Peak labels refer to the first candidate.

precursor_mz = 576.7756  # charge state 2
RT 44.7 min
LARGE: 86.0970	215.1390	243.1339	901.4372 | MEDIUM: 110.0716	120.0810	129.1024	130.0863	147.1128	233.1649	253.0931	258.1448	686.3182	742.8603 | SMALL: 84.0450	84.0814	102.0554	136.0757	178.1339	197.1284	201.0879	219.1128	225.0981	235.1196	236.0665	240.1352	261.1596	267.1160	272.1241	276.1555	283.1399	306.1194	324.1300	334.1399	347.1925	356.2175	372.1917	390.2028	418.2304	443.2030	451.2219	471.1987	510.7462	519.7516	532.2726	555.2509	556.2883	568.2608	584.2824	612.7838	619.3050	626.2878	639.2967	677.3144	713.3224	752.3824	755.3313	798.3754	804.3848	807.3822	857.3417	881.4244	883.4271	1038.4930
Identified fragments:
| m/z | ion |
|---|---|
| 147.1128 | y1 |
| 639.2967 | y5 |
| 752.3824 | y6 |
| 881.4244 | y7 |
| 272.1241 | b3 |
| 129.1024 | y1-H2O |
| 130.0863 | y1-NH3 |
| 510.7462 | y9-NH3(2+) |
| 568.2608 | parent-NH3(2+) |
| 372.1917 | internal ELF-H2O |
| 390.2028 | internal ELF |
| 84.0450 | immonium E-H2O |
| 84.0814 | immonium K-NH3 |
| 86.0970 | immonium L/I |
| 102.0554 | immonium E |
| 120.0810 | immonium F |
Proposed peptide: DGVELFETDK (0.90)
Chemical formula: C50H77N11O20
Theoretical neutral mass: 1151.5346 Da
Cleavages seen: 4 of 9
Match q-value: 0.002
Protein match: Papilin (PSYICH_LOCUS11658, A0A9P0D704)
Organism: Psylliodes chrysocephalus
Residues whose order the peaks leave open: D1-V3, F6-D9

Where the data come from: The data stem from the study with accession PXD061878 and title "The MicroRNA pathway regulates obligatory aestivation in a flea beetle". Source species: Psylliodes chrysocephalus. The sample: material: whole body, adult females (pool of 4). Enzymatic digestion was performed using trypsin. Spectra from Q Exactive, fragmentation method HCD.